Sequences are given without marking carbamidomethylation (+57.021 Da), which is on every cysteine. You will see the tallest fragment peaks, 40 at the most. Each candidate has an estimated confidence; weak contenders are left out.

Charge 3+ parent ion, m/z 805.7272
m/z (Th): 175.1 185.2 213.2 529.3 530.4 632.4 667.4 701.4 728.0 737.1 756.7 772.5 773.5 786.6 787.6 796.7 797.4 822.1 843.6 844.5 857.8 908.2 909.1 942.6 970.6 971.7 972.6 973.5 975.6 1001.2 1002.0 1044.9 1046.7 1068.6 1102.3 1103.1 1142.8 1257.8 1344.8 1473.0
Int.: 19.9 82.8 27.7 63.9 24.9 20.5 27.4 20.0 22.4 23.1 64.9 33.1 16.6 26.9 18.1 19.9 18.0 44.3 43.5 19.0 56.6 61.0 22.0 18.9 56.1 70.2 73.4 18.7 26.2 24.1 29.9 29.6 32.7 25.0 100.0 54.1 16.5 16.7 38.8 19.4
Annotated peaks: 175.1 (y1 +R), 529.3 (y4 +PEK), 772.5 (y7 +GAD), 843.6 (y8 +A), 942.6 (y9 +V), 1257.8 (y12 +DEA), 1344.8 (y13 +S), 737.1 (y14++ +Q), 786.6 (y15++ +V), 822.1 (y16++ +A), 857.8 (y17++ +A), 908.2 (y18++ +T), 972.6 (y19++ +E), 1001.2 (y20++ +G), 1044.9 (y21++ +S), 1102.3 (y22++ +D), 213.2 (b2 +LV), 728.0 (y14-H2O++), 185.2 (a2), 1142.8 (y11 or y23-H2O++), 530.4 (y4 isotope)
Top candidate: LVDSGETAAVQSDEAVAGADPEKR (firm)
PTMs: none; Formula: C99H163N29O41; Theoretical neutral mass: 2414.1561 Da; Mass error: +1.5 ppm; Matched intensity: 59%; Bond coverage: 16 of 23; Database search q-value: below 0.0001; From protein: Transmembrane protein (TGME49_239610, A0A125YFL5); Position in protein: 385-408; Residues whose order the peaks leave open: L1-V2, D13-A15, G18-D20, P21-K23

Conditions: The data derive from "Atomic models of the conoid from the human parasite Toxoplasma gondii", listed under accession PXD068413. The sample comes from Toxoplasma gondii. Enzyme used for proteolysis: trypsin. Instrument = Orbitrap Eclipse. Fragment m/z values are accurate only to about 0.5.